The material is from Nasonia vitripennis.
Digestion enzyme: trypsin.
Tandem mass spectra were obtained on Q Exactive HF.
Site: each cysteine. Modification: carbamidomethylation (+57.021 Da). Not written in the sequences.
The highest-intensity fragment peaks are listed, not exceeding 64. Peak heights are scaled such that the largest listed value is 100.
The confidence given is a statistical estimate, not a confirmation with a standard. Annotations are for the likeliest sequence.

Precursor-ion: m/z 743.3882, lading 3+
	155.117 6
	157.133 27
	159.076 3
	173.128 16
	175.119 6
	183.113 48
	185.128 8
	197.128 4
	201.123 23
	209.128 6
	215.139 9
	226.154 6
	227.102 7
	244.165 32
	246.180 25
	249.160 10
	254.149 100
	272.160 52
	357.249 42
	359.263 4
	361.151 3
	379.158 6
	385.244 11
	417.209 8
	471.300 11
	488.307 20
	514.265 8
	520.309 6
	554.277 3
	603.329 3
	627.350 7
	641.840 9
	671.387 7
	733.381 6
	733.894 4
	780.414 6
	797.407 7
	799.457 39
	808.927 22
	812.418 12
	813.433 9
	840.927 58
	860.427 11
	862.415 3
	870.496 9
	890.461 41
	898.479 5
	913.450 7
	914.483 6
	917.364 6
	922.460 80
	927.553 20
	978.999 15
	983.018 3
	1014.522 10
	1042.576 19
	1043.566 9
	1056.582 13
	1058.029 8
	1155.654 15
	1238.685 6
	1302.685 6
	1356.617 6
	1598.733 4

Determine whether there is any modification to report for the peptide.
Yep: oxidation on M10.

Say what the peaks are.
m/z 246.180: y2
m/z 359.263: y3
m/z 488.307: y4
m/z 603.329: y5
m/z 799.457: y7
m/z 927.553: y8
m/z 1042.576: y9
m/z 1155.654: y10
m/z 1302.685: y11
m/z 733.381: y12++
m/z 812.418: y14++
m/z 840.927: y15++
m/z 922.460: y16++
m/z 978.999: y17++
m/z 1014.522: y18++
m/z 1058.029: y19++
m/z 201.123: b2
m/z 272.160: b3
m/z 385.244: b4
m/z 780.414: y14-CH4SO++
m/z 808.927: y15-CH4SO++
m/z 890.461: y16-CH4SO++
m/z 913.450: y16-H2O++
m/z 183.113: b2-H2O
m/z 254.149: b3-H2O
m/z 862.415: b16-NH3++
m/z 173.128: a2
m/z 244.165: a3
m/z 357.249: a4
m/z 157.133: int. AI-CO
m/z 159.076: int. SA
m/z 185.128: int. AI
m/z 197.128: int. PV
m/z 226.154: int. KP
m/z 379.158: int. YGGT
m/z 554.277: int. PVDEI

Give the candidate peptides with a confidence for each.
LSAIYGGTYM(ox)LDKPVDEIVK (99%)

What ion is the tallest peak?
m/z: 254.149 | Ion: b3-H2O | Description: the first 3 residues (LSA), charge 1+ after loss of water

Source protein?
Rab GDP dissociation inhibitor (A0A7M7Q2W4), residues 240 to 259; the same sequence is also encoded elsewhere (other genes: 1).